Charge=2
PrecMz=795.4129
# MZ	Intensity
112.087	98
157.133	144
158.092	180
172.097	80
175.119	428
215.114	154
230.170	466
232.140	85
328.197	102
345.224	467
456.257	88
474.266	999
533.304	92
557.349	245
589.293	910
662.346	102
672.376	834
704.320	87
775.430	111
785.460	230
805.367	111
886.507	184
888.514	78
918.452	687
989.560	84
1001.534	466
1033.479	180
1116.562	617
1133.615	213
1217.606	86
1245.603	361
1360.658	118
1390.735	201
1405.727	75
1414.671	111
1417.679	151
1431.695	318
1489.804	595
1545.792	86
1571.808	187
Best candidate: [+229.1629]-VK[+100.0160]DLTDDELGR
Match confidence: 0.90
Modifications: a TMT 6/10/11-plex tag on the N-terminus and succinylation on K2 | Chemical formula: C64[13C]4H113N16[15N]O26 | Precursor mass error: -2.2 ppm | Matched intensity: 75% | Backbone bonds with an ion: 9 of 10 | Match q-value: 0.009 | Protein match: Small ribosomal subunit protein uS13 (rpsM, P66387) | Neutral mass: 1588.811 Da | Residues whose order the peaks leave open: V1-K2
Fragment matches: {"474.266": "y4", "589.293": "y5", "672.376": "b3", "918.452": "y8", "1116.562": "b7", "345.224": "y3", "230.170": "whole tag", "1001.534": "b6", "175.119": "y1", "1245.603": "b8", "557.349": "b2", "785.460": "b4", "886.507": "b5", "158.092": "y1-NH3", "1033.479": "y9", "215.114": "y2-NH3", "805.367": "y7", "328.197": "y3-NH3", "112.087": "immonium R-NH3", "456.257": "y4-H2O", "704.320": "y6", "1217.606": "a8", "232.140": "y2"}

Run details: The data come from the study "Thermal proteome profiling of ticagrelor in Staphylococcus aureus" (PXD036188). The specimen is from Staphylococcus aureus. The sample: tmt mix: ticagrelor doses and temperatures (2D thermal proteome profiling). Cleaved with trypsin. Which instrument? Q Exactive.